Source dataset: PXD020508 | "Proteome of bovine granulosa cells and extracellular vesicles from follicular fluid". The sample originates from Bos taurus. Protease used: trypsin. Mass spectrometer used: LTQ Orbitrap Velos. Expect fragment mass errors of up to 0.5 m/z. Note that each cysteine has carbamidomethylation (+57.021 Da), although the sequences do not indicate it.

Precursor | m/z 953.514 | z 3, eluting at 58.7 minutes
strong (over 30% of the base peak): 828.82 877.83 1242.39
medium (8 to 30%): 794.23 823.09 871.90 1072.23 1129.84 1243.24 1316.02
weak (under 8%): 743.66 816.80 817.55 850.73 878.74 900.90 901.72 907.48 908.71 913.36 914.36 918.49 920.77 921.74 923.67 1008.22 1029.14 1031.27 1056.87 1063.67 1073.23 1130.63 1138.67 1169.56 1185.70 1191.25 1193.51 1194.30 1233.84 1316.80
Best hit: VEFPQDQLTTLTGRIQEAGTEVVKAK - 0.90
Modified residues: none
Chemical formula: C125H208N34O42
Theoretical neutral mass: 2857.5185 Da
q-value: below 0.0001
Measured neutral mass: 2857.520 Da
Residues the ladder does not order: V1-E2, P4-Q5, L8-T12, G13-K26
Fragment assignments: y14++ at 743.66, y19++ at 1008.22, y20++ at 1072.23, y21++ at 1129.84, y23++ at 1242.39, y23+++ at 828.82, y24++ at 1316.02, y24+++ at 877.83, y15++ or b14++ at 794.23, y24-H2O+++ or y24-NH3+++ at 871.90